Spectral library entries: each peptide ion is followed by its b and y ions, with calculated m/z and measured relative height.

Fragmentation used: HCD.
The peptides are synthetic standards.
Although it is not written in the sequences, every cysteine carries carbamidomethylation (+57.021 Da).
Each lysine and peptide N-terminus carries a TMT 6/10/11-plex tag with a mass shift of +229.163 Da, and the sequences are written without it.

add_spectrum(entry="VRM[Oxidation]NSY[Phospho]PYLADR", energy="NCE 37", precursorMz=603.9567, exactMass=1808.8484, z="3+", masses=[175.119, 243.174, 290.146, 316.691, 329.239, 361.183, 367.695, 373.713, 417.229, 474.267, 485.340, 538.744, 587.270, 668.802, 725.344, 734.383, 818.376, 977.413, 1064.445, 1178.488], heights=[9999, 1600, 700, 200, 700, 1999, 1500, 400, 400, 1999, 400, 800, 300, 500, 200, 6401, 300, 700, 600, 300], label=["y1", "b2 2+", "y2", "b3 2+", "b1", "y3", "y6 2+", "b4 2+", "b5 2+", "y4", "b2", "b6 2+", "b7 2+", "b8 2+", "b9 2+", "y6", "b11 2+", "y7", "y8", "y9"])

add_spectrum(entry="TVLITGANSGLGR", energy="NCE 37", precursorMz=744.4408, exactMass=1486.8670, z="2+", masses=[175.119, 232.140, 331.218, 345.224, 402.246, 430.286, 489.278, 543.370, 603.321, 656.454, 674.358, 731.379, 757.502, 814.524, 832.427, 885.561, 945.511, 999.604, 1058.595, 1086.636, 1143.657, 1157.664, 1256.741], heights=[3601, 800, 9198, 400, 900, 8900, 1300, 9999, 700, 5497, 600, 3100, 2099, 1600, 6201, 1800, 4899, 800, 5200, 400, 1000, 3899, 300], label=["y1", "y2", "b1", "y3", "y4", "b2", "y5", "b3", "y6", "b4", "y7", "y8", "b5", "b6", "y9", "b7", "y10", "b8", "y11", "b9", "b10", "y12", "b11"])

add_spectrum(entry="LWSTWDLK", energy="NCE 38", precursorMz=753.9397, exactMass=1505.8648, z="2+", masses=[343.254, 376.276, 489.360, 529.334, 604.387, 616.366, 717.413, 790.466, 891.514, 903.493, 978.546, 1018.520, 1131.604, 1164.625], heights=[9999, 4799, 9301, 2900, 2099, 1700, 1400, 1200, 900, 300, 1400, 2400, 400, 1200], label=["b1", "y1", "y2", "b2", "y3", "b3", "b4", "y4", "y5", "b5", "y6", "b6", "b7", "y7"])

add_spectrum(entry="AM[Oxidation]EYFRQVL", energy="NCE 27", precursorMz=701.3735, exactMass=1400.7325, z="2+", masses=[132.102, 231.170, 301.207, 359.229, 448.243, 515.330, 522.263, 577.285, 586.292, 635.826, 662.398, 740.349, 825.462, 887.417, 954.504, 1101.540], heights=[300, 800, 2300, 400, 300, 500, 5097, 3100, 2500, 9999, 600, 1500, 2099, 1300, 600, 900], label=["y1", "y2", "b1", "y3", "b2", "y4", "b6 2+", "b3", "b7 2+", "b8 2+", "y5", "b4", "y6", "b5", "y7", "y8"])

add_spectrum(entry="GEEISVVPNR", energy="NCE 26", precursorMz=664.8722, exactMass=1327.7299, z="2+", masses=[175.119, 386.215, 545.277, 844.461, 943.530], heights=[6664, 3332, 3332, 3332, 9999], label=["y1", "y3", "b3", "b6", "b7"])

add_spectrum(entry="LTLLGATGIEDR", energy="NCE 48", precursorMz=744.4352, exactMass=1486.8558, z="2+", masses=[175.119, 290.146, 343.254, 419.188, 444.302, 532.273, 557.386, 589.294, 670.470, 690.342, 727.492, 761.379, 798.529, 818.400, 899.576, 931.484, 956.598, 1044.568, 1145.616], heights=[9999, 3798, 5297, 400, 6098, 200, 3798, 700, 1800, 400, 2700, 300, 900, 900, 300, 400, 500, 300, 400], label=["y1", "y2", "b1", "y3", "b2", "y4", "b3", "y5", "b4", "y6", "b5", "y7", "b6", "y8", "b7", "y9", "b8", "y10", "y11"])

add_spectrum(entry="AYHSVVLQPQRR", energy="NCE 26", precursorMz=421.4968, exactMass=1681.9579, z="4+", masses=[175.119, 278.669, 301.168, 301.207, 342.699, 344.684, 394.219, 399.241, 407.239, 443.753, 448.775, 464.271, 498.309, 500.295, 503.623, 541.825, 556.331, 601.330, 610.355, 688.362], heights=[700, 300, 3501, 700, 200, 2400, 700, 1000, 600, 1000, 4699, 4699, 4299, 300, 400, 9999, 400, 700, 200, 100], label=["y1", "y4 2+", "b3 2+", "b1", "y5 2+", "b4 2+", "b5 2+", "y6 2+", "y10 3+", "b6 2+", "y7 2+", "b2", "y8 2+", "b7 2+", "b11 3+", "y9 2+", "y4", "b3", "y10 2+", "b4"])